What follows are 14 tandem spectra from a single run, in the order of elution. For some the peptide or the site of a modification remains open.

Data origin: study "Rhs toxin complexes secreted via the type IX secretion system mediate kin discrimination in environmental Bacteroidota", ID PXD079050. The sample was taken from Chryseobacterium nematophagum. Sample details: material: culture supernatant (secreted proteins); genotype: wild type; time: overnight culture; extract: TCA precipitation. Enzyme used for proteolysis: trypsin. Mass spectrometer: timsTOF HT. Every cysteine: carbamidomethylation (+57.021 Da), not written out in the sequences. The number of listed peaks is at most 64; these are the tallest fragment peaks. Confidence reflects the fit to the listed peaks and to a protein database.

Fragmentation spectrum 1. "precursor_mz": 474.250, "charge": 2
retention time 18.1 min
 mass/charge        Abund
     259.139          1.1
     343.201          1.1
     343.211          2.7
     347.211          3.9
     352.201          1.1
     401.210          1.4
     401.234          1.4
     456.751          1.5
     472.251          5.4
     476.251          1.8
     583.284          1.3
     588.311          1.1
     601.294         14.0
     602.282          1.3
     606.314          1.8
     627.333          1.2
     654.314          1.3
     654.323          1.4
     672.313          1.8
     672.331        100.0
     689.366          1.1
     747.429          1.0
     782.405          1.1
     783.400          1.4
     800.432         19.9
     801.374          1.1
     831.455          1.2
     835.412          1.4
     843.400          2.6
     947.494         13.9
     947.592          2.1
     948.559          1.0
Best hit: FKAEQ(+0.98)APR, probability 0.99
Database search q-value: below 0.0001 | Protein match: MACPF domain-containing protein (D1632_02700, A0A3M7LDU7) | Observed mass: 946.485 Da | Order taken from the database: A6-R8
Fragment assignments:
  343.211 y_3
  472.251 y_4
  601.294 y_5
  672.331 y_6
  800.432 y_7
  347.211 b_3
  476.251 b_4
  583.284 y_5-18
  654.323 y_6-18
  783.400 y_7-17
  947.494 p

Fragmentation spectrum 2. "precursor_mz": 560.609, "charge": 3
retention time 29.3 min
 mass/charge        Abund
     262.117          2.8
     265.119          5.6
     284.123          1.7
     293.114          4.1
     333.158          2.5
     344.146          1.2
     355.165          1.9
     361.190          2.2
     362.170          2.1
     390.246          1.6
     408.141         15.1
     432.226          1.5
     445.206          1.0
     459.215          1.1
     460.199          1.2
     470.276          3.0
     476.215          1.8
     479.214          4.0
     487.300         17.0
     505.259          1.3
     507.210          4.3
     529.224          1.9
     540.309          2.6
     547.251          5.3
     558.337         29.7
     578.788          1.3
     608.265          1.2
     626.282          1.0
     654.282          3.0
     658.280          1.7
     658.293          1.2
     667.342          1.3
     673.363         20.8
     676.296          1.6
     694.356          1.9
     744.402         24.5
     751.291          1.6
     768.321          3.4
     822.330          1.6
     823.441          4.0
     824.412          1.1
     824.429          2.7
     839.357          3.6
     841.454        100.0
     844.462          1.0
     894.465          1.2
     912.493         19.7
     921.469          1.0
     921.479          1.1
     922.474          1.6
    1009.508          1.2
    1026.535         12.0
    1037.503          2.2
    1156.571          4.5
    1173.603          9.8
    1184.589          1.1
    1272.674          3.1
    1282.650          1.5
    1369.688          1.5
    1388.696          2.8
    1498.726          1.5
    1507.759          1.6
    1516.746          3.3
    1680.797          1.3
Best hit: YEN(+0.98)VFNAPADAPSKR, probability 0.99
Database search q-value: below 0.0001 | Observed mass: 1678.805 Da | Order taken from the database: S13-R15
Fragment assignments:
  390.246 y_3
  487.300 y_4
  558.337 y_5
  673.363 y_6
  744.402 y_7
  841.454 y_8
  912.493 y_9
  1026.535 y_10
  1173.603 y_11
  1272.674 y_12
  694.356 y_13^2+
  1516.746 y_14
  293.114 b_2
  408.141 b_3
  507.210 b_4
  654.282 b_5
  768.321 b_6
  839.357 b_7
  470.276 y_4-17
  823.441 y_8-18
  824.429 y_8-17
  1009.508 y_10-17
  505.259 y_10-17^2+
  1156.571 y_11-17
  578.788 y_11-17^2+
  1369.688 y_13-18
  1498.726 y_14-18
  751.291 b_6-17
  822.330 b_7-17
  265.119 a_2
  479.214 a_4
  626.282 a_5
  262.117 internal-FN
  284.123 internal-PAD
  333.158 internal-FNA
  344.146 internal-EN(+0.98)V
  355.165 internal-APAD
  361.190 internal-VFN
  362.170 internal-N(+0.98)VF
  432.226 internal-VFNA
  476.215 internal-N(+0.98)VFN

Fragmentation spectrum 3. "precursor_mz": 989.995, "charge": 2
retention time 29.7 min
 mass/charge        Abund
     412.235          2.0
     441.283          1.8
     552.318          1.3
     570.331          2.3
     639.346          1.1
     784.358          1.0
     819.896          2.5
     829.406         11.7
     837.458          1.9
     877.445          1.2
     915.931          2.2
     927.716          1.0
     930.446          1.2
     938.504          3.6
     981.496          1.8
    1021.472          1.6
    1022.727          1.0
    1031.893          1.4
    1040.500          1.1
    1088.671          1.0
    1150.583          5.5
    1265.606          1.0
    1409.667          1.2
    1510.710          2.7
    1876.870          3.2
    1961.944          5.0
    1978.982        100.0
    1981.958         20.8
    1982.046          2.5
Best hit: LNLGATSGN(+0.98)PDTPSAGIHGAK, probability 0.90
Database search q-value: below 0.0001 | Protein match: Uncharacterized protein (D1632_15980, A0A3M7L8X8) | Observed mass: 1977.975 Da | Order taken from the database: L1-L3, G4-A5, S7-G8, P10-D11, P13-I17, H18-K21
Fragment assignments:
  412.235 y_4
  837.458 y_9
  938.504 y_10
  1150.583 y_12
  1265.606 y_13
  1409.667 y_15
  1510.710 y_16
  819.896 y_18^2+
  570.331 b_6
  829.406 b_9
  552.318 b_6-18
  639.346 b_7-18
  981.496 p-17^2+
  1978.982 p

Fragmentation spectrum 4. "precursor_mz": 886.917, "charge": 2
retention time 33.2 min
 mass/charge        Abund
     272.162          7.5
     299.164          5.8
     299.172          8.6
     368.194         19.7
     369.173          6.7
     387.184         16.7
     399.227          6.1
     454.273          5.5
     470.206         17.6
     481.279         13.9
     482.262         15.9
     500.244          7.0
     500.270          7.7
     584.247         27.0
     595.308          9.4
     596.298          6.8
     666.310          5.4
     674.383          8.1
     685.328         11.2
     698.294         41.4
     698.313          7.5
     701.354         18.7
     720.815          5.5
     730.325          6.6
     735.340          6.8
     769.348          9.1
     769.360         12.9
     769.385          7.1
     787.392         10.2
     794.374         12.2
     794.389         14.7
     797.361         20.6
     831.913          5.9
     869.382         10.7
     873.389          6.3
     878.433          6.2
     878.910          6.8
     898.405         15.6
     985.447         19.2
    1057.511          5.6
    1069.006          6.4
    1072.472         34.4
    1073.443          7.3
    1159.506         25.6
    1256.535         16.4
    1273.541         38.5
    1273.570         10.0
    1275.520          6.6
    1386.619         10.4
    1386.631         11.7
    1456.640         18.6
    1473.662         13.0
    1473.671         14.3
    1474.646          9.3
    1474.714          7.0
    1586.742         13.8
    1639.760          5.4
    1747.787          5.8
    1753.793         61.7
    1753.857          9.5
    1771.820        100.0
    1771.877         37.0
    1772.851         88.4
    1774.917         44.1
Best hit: NAISLNSSSTVNNYCK picked at isotope +1, probability 0.90
Observed mass: 1771.819 Da (M+1 peak) | Order taken from the database: N1-A2, Y14-K16
Fragment assignments:
  470.206 y_3
  584.247 y_4
  698.294 y_5
  797.361 y_6
  898.405 y_7
  985.447 y_8
  1072.472 y_9
  1159.506 y_10
  1273.541 y_11
  1386.631 y_12
  1473.662 y_13
  1586.742 y_14
  299.172 b_3
  787.392 b_8
  1256.535 y_11-17
  1456.640 y_13-17
  1639.760 y_15-18
  368.194 b_4-18
  369.173 b_4-17
  481.279 b_5-18
  482.262 b_5-17
  596.298 b_6-17
  769.385 b_8-18
  1057.511 b_11-17
  1771.820 p
  272.162 internal-AIS

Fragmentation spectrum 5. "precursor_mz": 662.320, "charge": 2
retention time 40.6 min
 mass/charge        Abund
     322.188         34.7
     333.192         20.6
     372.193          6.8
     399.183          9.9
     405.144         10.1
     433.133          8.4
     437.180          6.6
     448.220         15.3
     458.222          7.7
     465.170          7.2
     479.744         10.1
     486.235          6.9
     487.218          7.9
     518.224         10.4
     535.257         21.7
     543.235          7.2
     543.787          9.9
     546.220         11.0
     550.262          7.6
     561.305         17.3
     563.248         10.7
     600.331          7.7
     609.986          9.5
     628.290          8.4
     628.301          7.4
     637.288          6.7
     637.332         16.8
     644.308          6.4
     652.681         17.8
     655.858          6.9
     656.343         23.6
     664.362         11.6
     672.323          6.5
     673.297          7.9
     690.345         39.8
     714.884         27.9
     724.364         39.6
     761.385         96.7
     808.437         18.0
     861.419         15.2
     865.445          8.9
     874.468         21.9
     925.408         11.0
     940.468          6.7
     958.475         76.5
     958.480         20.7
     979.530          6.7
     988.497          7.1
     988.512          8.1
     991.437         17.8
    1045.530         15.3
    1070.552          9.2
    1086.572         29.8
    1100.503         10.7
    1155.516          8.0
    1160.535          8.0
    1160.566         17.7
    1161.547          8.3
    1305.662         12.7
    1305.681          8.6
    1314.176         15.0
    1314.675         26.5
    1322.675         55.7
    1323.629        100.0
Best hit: YN(+0.98)GNIAEIDWK, probability 0.99
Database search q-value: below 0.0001 | Observed mass: 1322.625 Da | Order taken from the database: W10-K11
Fragment assignments:
  333.192 y_2
  448.220 y_3
  561.305 y_4
  690.345 y_5
  761.385 y_6
  874.468 y_7
  988.512 y_8
  1045.530 y_9
  1160.566 y_10
  563.248 b_5
  991.437 b_9
  372.193 y_6-18^2+
  433.133 b_4-17
  546.220 b_5-17
  1323.629 p

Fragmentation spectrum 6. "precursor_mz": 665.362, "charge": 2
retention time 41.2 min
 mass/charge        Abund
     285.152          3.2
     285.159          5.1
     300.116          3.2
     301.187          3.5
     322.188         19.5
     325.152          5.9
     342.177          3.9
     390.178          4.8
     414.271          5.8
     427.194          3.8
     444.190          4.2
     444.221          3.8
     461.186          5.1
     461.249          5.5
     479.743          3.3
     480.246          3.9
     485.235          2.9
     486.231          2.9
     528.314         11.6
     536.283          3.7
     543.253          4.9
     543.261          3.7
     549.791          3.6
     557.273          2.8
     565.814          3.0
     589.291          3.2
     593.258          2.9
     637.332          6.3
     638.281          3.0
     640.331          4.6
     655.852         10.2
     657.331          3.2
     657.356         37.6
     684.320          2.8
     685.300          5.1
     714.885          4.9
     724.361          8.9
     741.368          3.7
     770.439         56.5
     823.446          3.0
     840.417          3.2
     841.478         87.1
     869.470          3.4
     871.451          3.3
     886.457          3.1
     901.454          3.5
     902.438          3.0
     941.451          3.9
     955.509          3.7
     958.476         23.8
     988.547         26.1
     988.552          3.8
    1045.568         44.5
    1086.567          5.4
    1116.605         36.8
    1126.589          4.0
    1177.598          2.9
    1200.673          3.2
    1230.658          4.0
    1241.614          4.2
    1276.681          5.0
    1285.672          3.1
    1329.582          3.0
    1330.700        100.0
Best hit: VNAGFAIQ(+0.98)NLGPK, probability 0.95
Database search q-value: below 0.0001 | Protein match: Type IX secretion system protein PorV domain-containing protein (D1631_08170, A0A3M7LDE2) | Observed mass: 1328.709 Da | Order taken from the database: P12-K13
Fragment assignments:
  301.187 y_3
  414.271 y_4
  528.314 y_5
  657.356 y_6
  770.439 y_7
  841.478 y_8
  988.547 y_9
  1045.568 y_10
  1116.605 y_11
  1230.658 y_12
  285.152 b_3
  342.177 b_4
  1086.567 b_11
  640.331 y_6-17
  325.152 b_4-17
  543.253 b_6-17
  390.178 internal-NAGF

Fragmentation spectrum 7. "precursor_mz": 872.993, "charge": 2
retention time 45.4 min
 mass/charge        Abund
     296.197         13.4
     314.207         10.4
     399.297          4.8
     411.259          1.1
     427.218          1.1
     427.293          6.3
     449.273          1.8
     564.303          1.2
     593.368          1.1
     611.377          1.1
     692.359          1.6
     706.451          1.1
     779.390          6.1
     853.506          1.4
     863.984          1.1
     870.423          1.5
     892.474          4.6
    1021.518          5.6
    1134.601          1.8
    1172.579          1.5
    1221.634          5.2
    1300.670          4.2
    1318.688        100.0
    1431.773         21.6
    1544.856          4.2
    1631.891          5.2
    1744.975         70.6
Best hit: ISILPSLQ(+0.98)LSQDSSKK, probability 0.99
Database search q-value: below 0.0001 | Observed mass: 1743.971 Da | Order taken from the database: S13-K16
Fragment assignments:
  449.273 y_4
  564.303 y_5
  692.359 y_6
  779.390 y_7
  892.474 y_8
  1021.518 y_9
  1134.601 y_10
  1221.634 y_11
  1318.688 y_12
  1431.773 y_13
  1544.856 y_14
  1631.891 y_15
  314.207 b_3
  427.293 b_4
  611.377 b_6
  853.506 b_8
  1300.670 y_12-18
  296.197 b_3-18
  593.368 b_6-18
  706.451 b_7-18
  399.297 a_4
  863.984 p-18^2+
  1744.975 p
  411.259 internal-SILP
  427.218 internal-PSLQ(+0.98)

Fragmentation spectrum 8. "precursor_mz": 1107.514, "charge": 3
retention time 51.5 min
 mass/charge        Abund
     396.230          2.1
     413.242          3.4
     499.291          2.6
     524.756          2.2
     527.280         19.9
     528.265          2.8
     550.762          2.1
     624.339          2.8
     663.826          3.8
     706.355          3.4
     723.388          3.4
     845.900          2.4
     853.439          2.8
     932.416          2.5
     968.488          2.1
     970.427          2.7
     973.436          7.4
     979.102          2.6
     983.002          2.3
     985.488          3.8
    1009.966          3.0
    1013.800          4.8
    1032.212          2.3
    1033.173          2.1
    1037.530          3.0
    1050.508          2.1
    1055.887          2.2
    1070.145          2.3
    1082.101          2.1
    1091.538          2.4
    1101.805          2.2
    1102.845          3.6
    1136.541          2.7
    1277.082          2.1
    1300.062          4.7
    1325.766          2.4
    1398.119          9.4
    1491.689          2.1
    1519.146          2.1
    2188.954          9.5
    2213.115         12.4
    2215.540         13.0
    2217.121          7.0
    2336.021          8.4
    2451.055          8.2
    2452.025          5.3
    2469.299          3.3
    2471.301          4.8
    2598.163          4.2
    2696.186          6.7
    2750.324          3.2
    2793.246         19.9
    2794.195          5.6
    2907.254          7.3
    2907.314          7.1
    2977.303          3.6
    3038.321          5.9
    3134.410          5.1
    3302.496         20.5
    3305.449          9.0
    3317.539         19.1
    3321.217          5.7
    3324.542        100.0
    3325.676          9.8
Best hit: LAVENPVFDFGDAPDDYELNNQ(+0.98)HNYVPAR, probability 0.30; alternatively LAVENPVFDFGDAPDDYELNNQHN(+0.98)YVPAR, probability 0.25; alternatively LAVENPVFDFGDAPDDYELNN(+0.98)QHNYVPAR, probability 0.15; alternatively LAVENPVFDFGDAPDDYELN(+0.98)NQHNYVPAR, probability 0.10
The peaks do not settle the modification site.
Protein match: GEVED domain-containing protein (D1632_15945, A0A3M7LAN5) | Observed mass: 3319.520 Da
Fragment assignments for the leading candidate:
  663.826 y_11^2+
  973.436 y_16^2+
  2188.954 y_19
  2451.055 y_21
  2598.163 y_22
  2794.195 y_24
  1519.146 y_26^2+
  413.242 b_4
  527.280 b_5
  624.339 b_6
  985.488 b_9
  2336.021 b_21
  853.439 b_8-17
  968.488 b_9-17

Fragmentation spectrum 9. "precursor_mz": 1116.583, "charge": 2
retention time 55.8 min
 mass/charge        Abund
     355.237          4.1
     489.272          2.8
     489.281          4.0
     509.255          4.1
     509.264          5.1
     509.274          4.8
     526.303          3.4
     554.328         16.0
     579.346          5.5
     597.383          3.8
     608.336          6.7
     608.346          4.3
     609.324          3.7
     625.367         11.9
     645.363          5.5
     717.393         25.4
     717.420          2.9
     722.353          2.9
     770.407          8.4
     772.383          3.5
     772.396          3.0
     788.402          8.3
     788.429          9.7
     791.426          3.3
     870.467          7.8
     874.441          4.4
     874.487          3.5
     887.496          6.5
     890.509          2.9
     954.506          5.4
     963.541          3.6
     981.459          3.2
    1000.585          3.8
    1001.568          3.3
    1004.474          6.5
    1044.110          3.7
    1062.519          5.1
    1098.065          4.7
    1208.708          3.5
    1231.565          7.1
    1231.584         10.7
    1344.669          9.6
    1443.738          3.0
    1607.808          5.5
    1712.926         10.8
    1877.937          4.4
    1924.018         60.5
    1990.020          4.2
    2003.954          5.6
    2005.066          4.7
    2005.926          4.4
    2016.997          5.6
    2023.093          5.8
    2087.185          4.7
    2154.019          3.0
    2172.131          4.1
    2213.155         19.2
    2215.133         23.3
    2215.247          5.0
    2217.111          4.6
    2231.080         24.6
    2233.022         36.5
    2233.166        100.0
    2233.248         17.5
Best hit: QLINGVYVIDIEDNGVSVQR picked at isotope +1, probability 0.10; alternatively QLINGVYVIDIEDN(+0.98)GVSVQR, probability 0.10; alternatively QLIN(+0.98)GVYVIDIEDNGVSVQR, probability 0.05
Observed mass: 2231.151 Da (M+1 peak)
Fragment assignments for the leading candidate:
  489.281 y_4
  645.363 y_6
  874.441 y_8
  1231.584 y_11
  1344.669 y_12
  1443.738 y_13
  1990.020 y_18
  355.237 b_3
  526.303 b_5
  625.367 b_6
  788.429 b_7
  887.496 b_8
  1000.585 b_9
  509.274 b_5-17
  608.336 b_6-17
  770.407 b_7-18
  870.467 b_8-17

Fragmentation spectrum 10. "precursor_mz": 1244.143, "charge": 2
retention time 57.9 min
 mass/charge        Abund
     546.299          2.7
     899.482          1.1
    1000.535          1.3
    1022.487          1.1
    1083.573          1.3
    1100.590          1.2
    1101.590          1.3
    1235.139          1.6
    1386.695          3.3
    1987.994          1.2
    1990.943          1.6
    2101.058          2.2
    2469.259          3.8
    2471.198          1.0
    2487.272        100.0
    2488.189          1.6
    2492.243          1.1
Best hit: LSSVLN(+0.98)GNLTTPLDWETVSNVAR, probability 0.75; alternatively LSSVLNGN(+0.98)LTTPLDWETVSNVAR, probability 0.10
The peaks do not settle the modification site.
Protein match: T9SS C-terminal target domain-containing protein (D1632_17435, A0A3M7L7U5) | Observed mass: 2486.271 Da
Fragment assignments for the leading candidate:
  546.299 y_5
  1386.695 y_12
  1987.994 y_18
  2101.058 y_19
  899.482 b_9
  1000.535 b_10
  1101.590 b_11
  1083.573 b_11-18
  1235.139 p-18^2+
  2487.272 p

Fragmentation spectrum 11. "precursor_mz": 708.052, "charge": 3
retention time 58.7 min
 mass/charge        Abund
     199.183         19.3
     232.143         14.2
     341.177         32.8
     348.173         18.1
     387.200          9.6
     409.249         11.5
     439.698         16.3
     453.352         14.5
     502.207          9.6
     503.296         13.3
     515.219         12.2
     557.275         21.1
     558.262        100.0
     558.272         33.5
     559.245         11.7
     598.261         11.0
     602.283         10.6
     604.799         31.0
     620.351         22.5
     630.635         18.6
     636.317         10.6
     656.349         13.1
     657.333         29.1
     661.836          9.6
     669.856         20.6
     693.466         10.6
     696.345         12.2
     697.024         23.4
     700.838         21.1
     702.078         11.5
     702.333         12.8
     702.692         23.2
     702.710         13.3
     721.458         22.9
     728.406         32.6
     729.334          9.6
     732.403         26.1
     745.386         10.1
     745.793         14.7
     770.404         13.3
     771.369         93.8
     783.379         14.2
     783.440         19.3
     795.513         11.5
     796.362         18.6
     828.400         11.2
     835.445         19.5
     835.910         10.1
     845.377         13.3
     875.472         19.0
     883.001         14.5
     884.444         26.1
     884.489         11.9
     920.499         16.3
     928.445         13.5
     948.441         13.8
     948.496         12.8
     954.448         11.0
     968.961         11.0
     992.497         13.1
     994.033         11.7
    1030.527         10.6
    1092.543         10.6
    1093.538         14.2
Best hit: IIILGNLGGSNWINVPNN(+0.98)GR, probability 0.75
Observed mass: 2121.134 Da
Fragment assignments:
  232.143 y_2
  558.262 y_5
  657.333 y_6
  771.369 y_7
  884.444 y_8
  636.317 y_11^2+
  948.496 y_18^2+
  453.352 b_4
  199.183 a_2

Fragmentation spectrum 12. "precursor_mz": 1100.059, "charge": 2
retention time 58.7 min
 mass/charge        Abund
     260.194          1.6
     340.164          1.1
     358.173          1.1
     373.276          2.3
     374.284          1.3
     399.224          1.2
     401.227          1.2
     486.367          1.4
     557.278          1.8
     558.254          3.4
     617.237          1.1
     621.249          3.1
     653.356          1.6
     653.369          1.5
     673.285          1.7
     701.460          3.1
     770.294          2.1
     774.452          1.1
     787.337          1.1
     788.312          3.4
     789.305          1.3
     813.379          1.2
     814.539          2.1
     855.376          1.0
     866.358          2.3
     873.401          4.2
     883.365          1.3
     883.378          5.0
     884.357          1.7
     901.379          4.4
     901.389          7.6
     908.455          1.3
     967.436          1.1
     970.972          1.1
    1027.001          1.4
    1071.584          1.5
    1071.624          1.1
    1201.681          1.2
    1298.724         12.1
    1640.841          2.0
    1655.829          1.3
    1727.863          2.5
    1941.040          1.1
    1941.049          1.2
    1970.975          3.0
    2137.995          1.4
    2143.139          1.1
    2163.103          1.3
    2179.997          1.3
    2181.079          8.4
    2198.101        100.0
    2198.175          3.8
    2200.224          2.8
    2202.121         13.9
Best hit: NGSVAEDDLPQ(+0.98)EELTNIILK, probability 0.95
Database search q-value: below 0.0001 | Protein match: Uncharacterized protein (D1632_06175, A0A3M7LB10) | Observed mass: 2198.103 Da | Order taken from the database: N1-S3, A5-E6, Q11-E13, T15-N16, L19-K20
Fragment assignments:
  260.194 y_2
  373.276 y_3
  486.367 y_4
  701.460 y_6
  814.539 y_7
  1201.681 y_10
  1298.724 y_11
  1941.040 y_17
  358.173 b_4
  558.254 b_6
  673.285 b_7
  788.312 b_8
  901.389 b_9
  340.164 b_4-18
  770.294 b_8-18
  883.378 b_9-18
  884.357 b_9-17
  873.401 a_9

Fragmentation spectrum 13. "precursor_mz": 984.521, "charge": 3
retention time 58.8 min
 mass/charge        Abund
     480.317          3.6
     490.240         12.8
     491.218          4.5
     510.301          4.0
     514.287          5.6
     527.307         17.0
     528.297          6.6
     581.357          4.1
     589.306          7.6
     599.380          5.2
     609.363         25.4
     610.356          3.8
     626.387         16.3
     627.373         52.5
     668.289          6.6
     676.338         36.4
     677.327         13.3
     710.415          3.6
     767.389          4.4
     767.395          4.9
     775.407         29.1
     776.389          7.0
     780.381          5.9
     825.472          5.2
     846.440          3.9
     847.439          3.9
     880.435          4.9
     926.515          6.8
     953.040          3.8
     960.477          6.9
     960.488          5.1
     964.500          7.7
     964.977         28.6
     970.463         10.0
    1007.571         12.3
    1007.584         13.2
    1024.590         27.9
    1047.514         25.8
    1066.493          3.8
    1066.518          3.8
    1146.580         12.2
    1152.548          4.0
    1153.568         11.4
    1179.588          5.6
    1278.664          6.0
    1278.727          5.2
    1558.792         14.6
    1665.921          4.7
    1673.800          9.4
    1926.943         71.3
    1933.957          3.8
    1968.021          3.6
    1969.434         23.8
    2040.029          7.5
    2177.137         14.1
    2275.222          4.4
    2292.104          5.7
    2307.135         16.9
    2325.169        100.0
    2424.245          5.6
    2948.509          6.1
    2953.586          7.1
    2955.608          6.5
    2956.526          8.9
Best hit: LQ(+0.98)TLAVPTSIPGVDPSDIVSNAVSVNSNR, probability 0.90
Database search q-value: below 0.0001 | Protein match: LVIVD repeat-containing protein (D1632_05215, A0A3M7LEA9) | Observed mass: 2950.541 Da | Order taken from the database: L1-A5, P7-T8, P11-V13, P15-I18, N26-R29
Fragment assignments:
  490.240 y_4
  589.306 y_5
  676.338 y_6
  775.407 y_7
  846.440 y_8
  960.488 y_9
  1047.514 y_10
  1146.580 y_11
  1558.792 y_15
  1673.800 y_16
  1926.943 y_19
  2040.029 y_20
  2325.169 y_23
  2424.245 y_24
  528.297 b_5
  627.373 b_6
  825.472 b_8
  1278.727 b_13
  2177.137 b_22
  2307.135 y_23-18
  510.301 b_5-18
  609.363 b_6-18
  610.356 b_6-17
  1007.571 b_10-18
  599.380 a_6
  847.439 y_8 M+1

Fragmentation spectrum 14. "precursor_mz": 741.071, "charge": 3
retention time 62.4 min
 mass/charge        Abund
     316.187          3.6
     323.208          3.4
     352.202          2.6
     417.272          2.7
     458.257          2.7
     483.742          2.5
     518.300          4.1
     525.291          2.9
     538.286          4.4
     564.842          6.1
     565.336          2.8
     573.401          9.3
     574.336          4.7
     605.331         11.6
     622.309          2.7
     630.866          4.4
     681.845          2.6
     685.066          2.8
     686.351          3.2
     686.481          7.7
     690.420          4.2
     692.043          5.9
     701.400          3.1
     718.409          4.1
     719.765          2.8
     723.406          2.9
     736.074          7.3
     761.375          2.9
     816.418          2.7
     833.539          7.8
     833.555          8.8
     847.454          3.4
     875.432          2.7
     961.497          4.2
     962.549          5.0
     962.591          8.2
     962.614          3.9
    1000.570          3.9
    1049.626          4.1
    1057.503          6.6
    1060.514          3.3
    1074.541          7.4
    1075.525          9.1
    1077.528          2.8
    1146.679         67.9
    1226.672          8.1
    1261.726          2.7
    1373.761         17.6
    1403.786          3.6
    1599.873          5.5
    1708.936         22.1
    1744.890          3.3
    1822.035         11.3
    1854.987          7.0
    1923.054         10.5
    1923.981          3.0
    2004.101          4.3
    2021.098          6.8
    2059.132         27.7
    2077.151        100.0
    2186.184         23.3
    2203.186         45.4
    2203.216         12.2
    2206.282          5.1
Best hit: SIKEFLQ(+0.98)NNPSEFILLSIK, probability 0.95
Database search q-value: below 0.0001 | Observed mass: 2220.191 Da | Order taken from the database: S1-I2, K3-E4, L15-K19
Fragment assignments:
  573.401 y_5
  686.481 y_6
  833.555 y_7
  417.272 y_7^2+
  962.591 y_8
  1049.626 y_9
  1146.679 y_10
  630.866 y_11^2+
  2021.098 y_17
  458.257 b_4
  605.331 b_5
  718.409 b_6
  847.454 b_7
  961.497 b_8
  1075.525 b_9
  564.842 y_10-18^2+
  565.336 y_10-17^2+
  1599.873 y_14-17
  2004.101 y_17-17
  701.400 b_6-17
  1744.890 b_15-17
  690.420 a_6
  518.300 internal-IKEF